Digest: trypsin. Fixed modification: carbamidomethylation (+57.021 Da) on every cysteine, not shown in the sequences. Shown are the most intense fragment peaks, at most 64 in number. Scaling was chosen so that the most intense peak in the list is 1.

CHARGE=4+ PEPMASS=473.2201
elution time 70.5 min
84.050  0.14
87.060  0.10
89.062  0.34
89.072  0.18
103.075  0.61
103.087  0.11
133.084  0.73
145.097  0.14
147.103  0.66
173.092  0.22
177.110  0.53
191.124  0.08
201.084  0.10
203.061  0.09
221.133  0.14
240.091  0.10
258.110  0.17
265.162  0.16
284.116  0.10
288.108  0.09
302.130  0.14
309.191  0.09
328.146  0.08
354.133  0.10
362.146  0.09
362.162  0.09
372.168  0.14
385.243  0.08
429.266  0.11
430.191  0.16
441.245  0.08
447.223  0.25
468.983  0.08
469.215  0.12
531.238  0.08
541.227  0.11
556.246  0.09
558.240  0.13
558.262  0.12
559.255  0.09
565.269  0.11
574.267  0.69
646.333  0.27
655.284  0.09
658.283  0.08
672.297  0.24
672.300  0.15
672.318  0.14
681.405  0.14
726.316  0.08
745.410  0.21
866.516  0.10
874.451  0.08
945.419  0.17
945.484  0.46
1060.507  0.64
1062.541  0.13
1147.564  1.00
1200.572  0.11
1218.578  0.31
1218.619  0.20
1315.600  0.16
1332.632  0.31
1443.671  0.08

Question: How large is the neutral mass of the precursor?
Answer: First m/z − 1.00728, then × 4: 1888.851 Da.

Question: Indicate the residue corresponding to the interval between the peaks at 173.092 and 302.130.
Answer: The observed gap, 129.038, agrees with the residue mass of glutamate (E), 129.043.

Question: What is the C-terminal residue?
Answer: K, that is, lysine.

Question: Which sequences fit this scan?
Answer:
- TAEQQNASDAEVSHM(ox)KK	confident, 99%

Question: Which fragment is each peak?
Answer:
- 145.097: a2
- 173.092: b2
- 258.110: internal-EQ
- 302.130: b3
- 430.191: b4
- 541.227: b5-NH3
- 558.262: b5
- 565.269: y10-H2O^2
- 574.267: y10^2
- 646.333: y5
- 672.297: b6
- 681.405: y6-CH4SO
- 726.316: b7-NH3
- 745.410: y6
- 874.451: y7
- 945.484: y8
- 1060.507: y9
- 1147.564: y10
- 1200.572: y11-H2O
- 1218.578: y11
- 1315.600: y12-NH3
- 1332.632: y12
- 1443.671: y13-NH3